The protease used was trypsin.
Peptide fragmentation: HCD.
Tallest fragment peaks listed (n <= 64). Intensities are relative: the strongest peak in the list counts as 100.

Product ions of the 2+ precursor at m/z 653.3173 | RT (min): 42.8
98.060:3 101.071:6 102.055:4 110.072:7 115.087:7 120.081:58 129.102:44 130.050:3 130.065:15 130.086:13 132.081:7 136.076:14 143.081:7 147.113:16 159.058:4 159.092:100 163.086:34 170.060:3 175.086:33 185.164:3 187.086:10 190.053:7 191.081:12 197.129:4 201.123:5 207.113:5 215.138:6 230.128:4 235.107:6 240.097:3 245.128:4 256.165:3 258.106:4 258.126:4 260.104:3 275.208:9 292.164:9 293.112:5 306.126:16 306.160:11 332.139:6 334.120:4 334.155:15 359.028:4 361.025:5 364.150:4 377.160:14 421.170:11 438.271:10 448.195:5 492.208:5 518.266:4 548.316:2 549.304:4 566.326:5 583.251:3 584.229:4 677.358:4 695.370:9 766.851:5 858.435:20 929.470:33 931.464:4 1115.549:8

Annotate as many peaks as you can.
y1	147.113
y2	275.208
y3	438.271
y4	566.326
y5	695.370
y6	858.435
y7	929.470
y8	1115.549
b1	191.081
b2	377.160
b3	448.195
y1-H2O	129.102
y1-NH3	130.086
y4-H2O	548.316
y4-NH3	549.304
y5-H2O	677.358
a1	163.086
int(AY-CO)	207.113
int(AY)	235.107
int(EQ-H2O)	240.097
int(EQ)	258.106
int(YK)	292.164
int(YE)	293.112
int(AYE)	364.150
int(YEQ)	421.170
int(AYEQ)	492.208
imm Q	101.071
imm E	102.055
imm F	120.081
imm Y	136.076
imm W	159.092

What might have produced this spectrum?
(carb)-FWAYEQYKK - 0.99

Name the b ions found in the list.
b1, b2 and b3.

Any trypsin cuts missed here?
1 skipped, after K8.

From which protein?
Mitochondrial adenyl nucleotide antiporter SLC25A24 (SLC25A24, Q6NUK1), residues 269 to 277.

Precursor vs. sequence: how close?
Calculated m/z 653.3168 implies an error of +0.8 ppm.